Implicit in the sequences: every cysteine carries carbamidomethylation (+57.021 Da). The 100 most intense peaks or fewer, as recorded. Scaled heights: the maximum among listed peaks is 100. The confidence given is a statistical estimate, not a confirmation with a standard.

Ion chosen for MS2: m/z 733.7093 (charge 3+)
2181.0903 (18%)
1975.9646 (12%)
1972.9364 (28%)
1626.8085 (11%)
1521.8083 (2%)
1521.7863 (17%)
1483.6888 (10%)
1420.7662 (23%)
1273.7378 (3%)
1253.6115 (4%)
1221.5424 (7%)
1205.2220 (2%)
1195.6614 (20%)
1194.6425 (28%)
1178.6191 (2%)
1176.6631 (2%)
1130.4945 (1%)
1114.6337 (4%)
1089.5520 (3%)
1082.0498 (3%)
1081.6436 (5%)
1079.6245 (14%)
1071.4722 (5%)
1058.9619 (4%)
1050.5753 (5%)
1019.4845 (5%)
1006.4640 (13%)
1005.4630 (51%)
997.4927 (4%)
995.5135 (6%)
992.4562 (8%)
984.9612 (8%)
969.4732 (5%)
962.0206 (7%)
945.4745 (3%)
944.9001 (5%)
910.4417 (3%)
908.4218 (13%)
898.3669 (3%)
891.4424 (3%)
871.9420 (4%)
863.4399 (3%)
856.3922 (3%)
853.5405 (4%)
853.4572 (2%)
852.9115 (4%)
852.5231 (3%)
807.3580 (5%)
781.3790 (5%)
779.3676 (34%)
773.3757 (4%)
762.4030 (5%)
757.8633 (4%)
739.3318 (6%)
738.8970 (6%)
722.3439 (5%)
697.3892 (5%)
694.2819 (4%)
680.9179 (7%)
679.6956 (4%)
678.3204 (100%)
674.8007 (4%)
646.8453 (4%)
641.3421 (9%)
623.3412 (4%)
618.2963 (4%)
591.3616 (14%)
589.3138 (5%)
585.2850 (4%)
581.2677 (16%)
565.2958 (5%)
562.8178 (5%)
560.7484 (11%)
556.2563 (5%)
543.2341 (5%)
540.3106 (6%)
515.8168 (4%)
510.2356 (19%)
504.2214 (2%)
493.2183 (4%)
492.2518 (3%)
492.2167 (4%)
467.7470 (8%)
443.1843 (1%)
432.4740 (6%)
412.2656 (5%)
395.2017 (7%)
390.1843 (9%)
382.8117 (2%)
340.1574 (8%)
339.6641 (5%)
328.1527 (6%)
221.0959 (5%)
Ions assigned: y3 (395.2017) | y4 (510.2356) | y5 (581.2677) | y6 (678.3204) | y6^2 (339.6641) | y7 (779.3676) | y7^2 (390.1843) | y8 (908.4218) | y9 (1005.4630) | y10^2 (560.7484) | y12^2 (674.8007) | y18 (1972.9364) | b6 (591.3616) | b10 (1079.6245) | b10^2 (540.3106) | b11 (1194.6425) | b13 (1420.7662) | b14 (1521.7863) | y4-H2O (492.2167) | y13-H2O^2 (739.3318) | int. PET (328.1527) | y9 iso1 (1006.4640)
Leading candidate: LLGVAHLFDLDPETPAN[+0.9840]GYR
Chance of being right: 0.98
Mass error: +2.4 ppm
Share of listed intensity explained: 54%
Bonds covered: 11 of 19
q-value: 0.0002
Observed mass: 2198.106 Da
Order not fixed by the main ion series: G3-H6, L7-F8, D9-L10, G18-R20

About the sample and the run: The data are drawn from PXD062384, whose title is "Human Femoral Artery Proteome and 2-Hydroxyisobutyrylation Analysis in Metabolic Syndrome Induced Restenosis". The sample was prepared from Homo sapiens. Proteins were cut into peptides with trypsin. Instrument | timsTOF Pro. The peak lists were processed by MaxQuant, which moves fragments of known charge to their 1+ m/z.